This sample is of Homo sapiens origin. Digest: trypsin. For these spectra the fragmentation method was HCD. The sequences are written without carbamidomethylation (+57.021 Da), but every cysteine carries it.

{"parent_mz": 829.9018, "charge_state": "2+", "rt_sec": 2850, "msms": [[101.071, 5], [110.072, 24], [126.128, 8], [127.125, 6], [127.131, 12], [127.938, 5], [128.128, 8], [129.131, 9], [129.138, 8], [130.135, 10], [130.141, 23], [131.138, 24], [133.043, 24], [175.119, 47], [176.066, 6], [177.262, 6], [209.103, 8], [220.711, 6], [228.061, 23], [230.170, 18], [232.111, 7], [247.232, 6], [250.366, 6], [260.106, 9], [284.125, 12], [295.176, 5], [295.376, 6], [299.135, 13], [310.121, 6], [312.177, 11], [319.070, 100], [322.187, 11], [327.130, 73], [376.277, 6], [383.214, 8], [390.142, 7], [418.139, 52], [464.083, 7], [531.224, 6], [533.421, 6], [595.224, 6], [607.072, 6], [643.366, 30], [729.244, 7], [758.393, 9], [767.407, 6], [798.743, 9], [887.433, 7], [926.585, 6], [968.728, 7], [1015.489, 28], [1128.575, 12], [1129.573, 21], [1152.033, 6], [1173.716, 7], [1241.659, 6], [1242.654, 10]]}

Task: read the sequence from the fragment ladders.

Precursor record: m/z 829.9018 | charge 2+ | neutral mass 1657.789 Da.

Series: y; read from: C-terminus; start: water plus a proton (19.018):
y1 175.119: +156.101 = R
y2 312.177: +137.058 = H
y3 383.214: +71.037 = A
y5 643.366: +260.152 = maybe F + L/I; order not shown
y6 758.393: +115.027 = D
y7 887.433: +129.040 = E
y8 1015.489: +128.056 = Q
y9 1128.575: +113.086 = L/I
y10 1241.659: +113.084 = L/I
Gap from the last y ion to MH+: 417.14 = a gap, left open

We read the b series from the N-terminus, starting from a proton (1.007):
b ion 319.070: +318.063 = a gap, left open
b ion 418.139: +99.069 = V
b ion 531.224: +113.085 = L/I

That gives <318.063>VLLQED<260.152>AHR; these steps do not settle the rest. Mass does not tell L from I, so L stands for either.

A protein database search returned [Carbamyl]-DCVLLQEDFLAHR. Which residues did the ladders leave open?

The gap of 318.063 is [Carbamyl]-DC[Carbamidomethyl], calculated 318.063.
The gap of 260.152 is FL, calculated 260.152.
Calculated mass 1657.788 Da; observed 1657.789 Da.

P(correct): 0.99
Interpreted peaks:
* 101.07 = immonium Q
* 110.07 = immonium H
* 133.04 = immonium C(cam)
* 175.12 = y1
* 209.10 = int. AH
* 232.11 = int. CV-CO
* 260.11 = int. CV
* 312.18 = y2
* 319.07 = b2
* 322.19 = int. LAH
* 383.21 = y3
* 390.14 = a3
* 418.14 = b3
* 531.22 = b4
* 643.37 = y5
* 758.39 = y6
* 887.43 = y7
* 1015.49 = y8
* 1128.58 = y9
* 1241.66 = y10